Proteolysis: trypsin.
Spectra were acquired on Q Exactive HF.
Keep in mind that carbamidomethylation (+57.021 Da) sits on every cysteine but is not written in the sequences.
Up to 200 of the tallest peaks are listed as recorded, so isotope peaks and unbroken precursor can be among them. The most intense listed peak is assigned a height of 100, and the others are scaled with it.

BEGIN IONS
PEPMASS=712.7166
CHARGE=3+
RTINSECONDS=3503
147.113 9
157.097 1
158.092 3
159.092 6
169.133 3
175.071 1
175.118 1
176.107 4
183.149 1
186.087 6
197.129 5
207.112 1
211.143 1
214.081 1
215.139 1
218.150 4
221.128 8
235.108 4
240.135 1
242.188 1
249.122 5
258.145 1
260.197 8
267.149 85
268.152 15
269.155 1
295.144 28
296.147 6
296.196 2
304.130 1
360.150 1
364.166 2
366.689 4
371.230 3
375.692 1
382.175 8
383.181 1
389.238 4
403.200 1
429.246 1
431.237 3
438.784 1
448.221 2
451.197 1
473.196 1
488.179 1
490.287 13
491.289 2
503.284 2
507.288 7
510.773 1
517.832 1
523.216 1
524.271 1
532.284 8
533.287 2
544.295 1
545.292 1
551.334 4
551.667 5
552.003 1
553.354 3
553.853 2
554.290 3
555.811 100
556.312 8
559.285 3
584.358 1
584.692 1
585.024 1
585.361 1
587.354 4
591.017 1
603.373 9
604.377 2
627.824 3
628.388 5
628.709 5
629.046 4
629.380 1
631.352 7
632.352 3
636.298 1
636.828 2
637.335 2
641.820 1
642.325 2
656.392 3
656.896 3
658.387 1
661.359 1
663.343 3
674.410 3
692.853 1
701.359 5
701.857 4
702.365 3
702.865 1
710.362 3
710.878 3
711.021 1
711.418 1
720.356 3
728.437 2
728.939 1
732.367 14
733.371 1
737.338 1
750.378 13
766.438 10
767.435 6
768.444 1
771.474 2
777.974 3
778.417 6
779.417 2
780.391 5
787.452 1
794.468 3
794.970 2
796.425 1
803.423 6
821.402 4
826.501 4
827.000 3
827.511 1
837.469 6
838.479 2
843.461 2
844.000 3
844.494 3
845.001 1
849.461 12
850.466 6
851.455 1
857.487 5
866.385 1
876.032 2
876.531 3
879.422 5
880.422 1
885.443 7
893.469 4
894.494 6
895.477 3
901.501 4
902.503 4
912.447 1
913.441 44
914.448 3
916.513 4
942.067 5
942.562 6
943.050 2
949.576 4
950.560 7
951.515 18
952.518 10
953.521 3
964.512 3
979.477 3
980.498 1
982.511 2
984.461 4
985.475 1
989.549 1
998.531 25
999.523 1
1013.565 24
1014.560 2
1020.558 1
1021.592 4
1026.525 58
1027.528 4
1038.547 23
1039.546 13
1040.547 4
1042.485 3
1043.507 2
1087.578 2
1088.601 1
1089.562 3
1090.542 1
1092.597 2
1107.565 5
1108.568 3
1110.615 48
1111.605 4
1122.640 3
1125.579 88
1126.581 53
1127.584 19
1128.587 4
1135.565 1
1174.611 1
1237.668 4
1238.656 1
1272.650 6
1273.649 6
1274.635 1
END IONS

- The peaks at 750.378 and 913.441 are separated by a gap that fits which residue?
  Delta = 163.063; match: tyrosine (Y) (residue mass 163.063).

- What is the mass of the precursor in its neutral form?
  Using (m/z − 1.00728) × 3, the mass is 2135.128 Da.

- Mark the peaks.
  m/z 147.11: y1
m/z 218.15: y2
m/z 366.69: b6-H2O++
m/z 375.69: b6++
m/z 448.22: b7-H2O++
m/z 473.20: internal-TDQQ
m/z 507.29: y9++
m/z 524.27: internal-PPLTD
m/z 555.81: y10++
m/z 556.31: y10++ isotope
m/z 587.35: y5
m/z 663.34: b5
m/z 732.37: b6-H2O
m/z 733.37: b6-H2O isotope
m/z 750.38: b6
m/z 803.42: y7
m/z 885.44: a7
m/z 913.44: b7
m/z 914.45: b7 isotope
m/z 916.51: y8
m/z 998.53: a8
m/z 1013.57: y9
m/z 1014.56: y9 isotope
m/z 1026.53: b8
m/z 1027.53: b8 isotope
m/z 1092.60: y10-H2O
m/z 1110.62: y10

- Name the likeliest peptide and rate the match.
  {"RYETLSYLPPLTDQQIAK": 0.99}

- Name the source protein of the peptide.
  Ribulose bisphosphate carboxylase small subunit (cbbS, P54206), residues 9 to 26.